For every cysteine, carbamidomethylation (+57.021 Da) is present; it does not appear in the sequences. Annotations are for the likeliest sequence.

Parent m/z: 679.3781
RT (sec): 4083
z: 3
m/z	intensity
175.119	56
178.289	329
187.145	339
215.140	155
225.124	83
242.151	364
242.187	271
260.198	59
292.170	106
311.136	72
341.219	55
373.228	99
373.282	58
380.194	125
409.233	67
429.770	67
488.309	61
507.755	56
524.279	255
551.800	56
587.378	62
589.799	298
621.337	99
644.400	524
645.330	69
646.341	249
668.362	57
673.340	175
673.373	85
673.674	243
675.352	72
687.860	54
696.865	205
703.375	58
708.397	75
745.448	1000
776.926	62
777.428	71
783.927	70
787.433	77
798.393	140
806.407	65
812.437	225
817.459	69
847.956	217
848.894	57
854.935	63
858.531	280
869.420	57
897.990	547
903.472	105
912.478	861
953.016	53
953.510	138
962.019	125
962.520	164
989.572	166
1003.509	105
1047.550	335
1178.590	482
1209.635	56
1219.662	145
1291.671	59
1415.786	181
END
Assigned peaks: y_2+ at 260.198, y_3+ at 373.282, y_3++ at 187.145, y_4+ at 488.309, y_5+ at 587.378, y_6+ at 644.400, y_7+ at 745.448, y_7++ at 373.228, y_8+ at 858.531, y_8++ at 429.770, y_9+ at 989.572, y_11+ at 1219.662, y_13+ at 1415.786, y_13++ at 708.397, y_14++ at 776.926, y_16++ at 897.990, y_17++ at 962.019, b_2+ at 242.151, b_3+ at 341.219, b_5+ at 621.337, b_7+ at 817.459, b_7++ at 409.233, b_9+ at 1047.550, b_9++ at 524.279, b_10+ at 1178.590, b_10++ at 589.799, b_11+ at 1291.671, b_11++ at 646.341, b_12++ at 696.865, y_2-H2O+ at 242.187, y_17-H2O++ at 953.016, y_17-NH3++ at 953.510, b_2-NH3+ at 225.124, b_12-H2O++ at 687.860, precursor-H2O+++ at 673.373, int(IT) at 215.140, int(VE[Methyl]H) at 380.194, y_14++ isotope at 777.428, y_17++ isotope at 962.520
Interpretation: IQVE[Methyl]HPVTEMITGVDLIK
Reliability: 90%
PTMs: methylation on E4
Precursor mass error: +5.0 ppm
Share of listed intensity explained: 69%
Bond coverage: 14 of 17
Protein match: Biotin carboxylase (accC, Q8X9B6)
Residues: 293-310
Observed mass: 2035.112 Da
Residues the ladder does not order: P6-V7, T8-E9, I17-K18

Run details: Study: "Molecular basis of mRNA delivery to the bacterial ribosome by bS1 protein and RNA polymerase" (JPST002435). The sample was sourced from Escherichia coli. Enzymatic digestion was performed using trypsin. Instrument: Orbitrap Fusion Lumos, HCD.